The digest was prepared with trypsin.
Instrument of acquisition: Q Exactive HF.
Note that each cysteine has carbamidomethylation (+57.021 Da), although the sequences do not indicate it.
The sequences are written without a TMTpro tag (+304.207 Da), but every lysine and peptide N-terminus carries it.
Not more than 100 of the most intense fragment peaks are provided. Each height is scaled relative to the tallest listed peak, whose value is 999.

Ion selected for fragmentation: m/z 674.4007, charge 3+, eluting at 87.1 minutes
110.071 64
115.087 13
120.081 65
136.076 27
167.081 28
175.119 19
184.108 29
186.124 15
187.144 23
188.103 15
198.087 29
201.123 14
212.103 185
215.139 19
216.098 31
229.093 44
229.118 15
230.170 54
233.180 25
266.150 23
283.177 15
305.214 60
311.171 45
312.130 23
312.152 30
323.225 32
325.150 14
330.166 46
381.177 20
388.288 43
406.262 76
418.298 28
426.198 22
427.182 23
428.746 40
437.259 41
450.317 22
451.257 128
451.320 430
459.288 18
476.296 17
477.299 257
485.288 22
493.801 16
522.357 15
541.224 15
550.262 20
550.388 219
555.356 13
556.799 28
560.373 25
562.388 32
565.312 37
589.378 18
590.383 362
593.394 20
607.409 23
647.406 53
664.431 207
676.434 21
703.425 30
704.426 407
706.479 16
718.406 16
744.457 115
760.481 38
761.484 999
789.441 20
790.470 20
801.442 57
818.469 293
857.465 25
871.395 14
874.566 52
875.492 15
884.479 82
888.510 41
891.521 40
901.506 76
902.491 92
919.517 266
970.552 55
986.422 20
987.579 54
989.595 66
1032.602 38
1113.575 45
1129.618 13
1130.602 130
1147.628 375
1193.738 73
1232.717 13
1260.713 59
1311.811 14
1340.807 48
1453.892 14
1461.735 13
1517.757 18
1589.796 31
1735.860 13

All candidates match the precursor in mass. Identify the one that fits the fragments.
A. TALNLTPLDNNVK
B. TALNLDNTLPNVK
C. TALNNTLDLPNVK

Candidate C: TALNNTLDLPNVK.

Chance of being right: 99%
Assigned peaks: 184.11: int PN-CO; 187.14: int TL-CO; 188.10: int NT-CO; 198.09: int NT-H2O; 201.12: int LD-CO; 212.10: int PN; 215.14: int TL; 216.10: int NT; 229.09: int NN; 229.12: int LD; 305.21: cleaved tag; 311.17: int PNV; 330.17: int TLD; 406.26: b1; 451.32: y1; 459.29: b2-H2O; 477.30: b2; 550.39: y2; 562.39: a3; 590.38: b3; 647.41: y3-NH3; 664.43: y3; 676.43: a4; 704.43: b4; 744.46: y4-NH3; 761.48: y4; 790.47: a5; 801.44: b5-NH3; 818.47: b5; 874.57: y5; 891.52: a6; 901.51: b6-H2O; 902.49: b6-NH3; 919.52: b6; 989.60: y6; 1032.60: b7; 1129.62: b8-H2O; 1130.60: b8-NH3; 1147.63: b8; 1232.72: a9; 1260.71: b9